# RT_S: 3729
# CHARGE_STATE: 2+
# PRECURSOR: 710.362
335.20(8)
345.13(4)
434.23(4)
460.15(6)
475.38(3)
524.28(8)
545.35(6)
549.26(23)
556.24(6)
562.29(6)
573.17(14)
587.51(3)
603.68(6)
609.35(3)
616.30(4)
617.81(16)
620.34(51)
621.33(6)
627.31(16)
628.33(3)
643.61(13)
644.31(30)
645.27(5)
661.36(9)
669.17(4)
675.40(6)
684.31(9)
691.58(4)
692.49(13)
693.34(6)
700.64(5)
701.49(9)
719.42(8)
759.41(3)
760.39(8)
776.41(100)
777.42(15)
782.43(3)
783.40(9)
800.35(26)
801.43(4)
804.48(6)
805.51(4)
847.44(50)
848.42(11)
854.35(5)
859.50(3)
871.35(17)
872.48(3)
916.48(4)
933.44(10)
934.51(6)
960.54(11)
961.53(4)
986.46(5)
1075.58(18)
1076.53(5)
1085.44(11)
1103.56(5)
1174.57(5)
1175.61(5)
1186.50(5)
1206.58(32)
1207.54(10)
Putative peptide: NVMDLAGVADVTSK
Match probability: 99%
Share of listed intensity explained: 77%
Backbone bonds with an ion: 11 of 13
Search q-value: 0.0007
Order not fixed by the main ion series: N1-V2, S13-K14
Peak labels:
335.20 y3
345.13 b3
434.23 y4
460.15 b4
545.35 a5
549.26 y5
556.24 b5-NH3
573.17 b5
616.30 a6
620.34 y6
621.33 y6 M+1
627.31 b6-NH3
628.33 b6-NH3 M+1
644.31 b6
645.27 b6 M+1
684.31 b7-NH3
701.49 parent-H2O++
719.42 y7
759.41 y8-NH3
776.41 y8
777.42 y8 M+1
782.43 b8-H2O
783.40 b8-NH3
800.35 b8
801.43 b8 M+1
847.44 y9
848.42 y9 M+1
854.35 b9-NH3
871.35 b9
872.48 b9 M+1
960.54 y10
961.53 y10 M+1
986.46 b10
1075.58 y11
1076.53 y11 M+1
1085.44 b11
1186.50 b12
1206.58 y12
1207.54 y12 M+1

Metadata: Proteolysis was carried out with trypsin. Spectra from LTQ Orbitrap Velos, fragmentation method CID. Expect fragment mass errors of up to 0.5 m/z.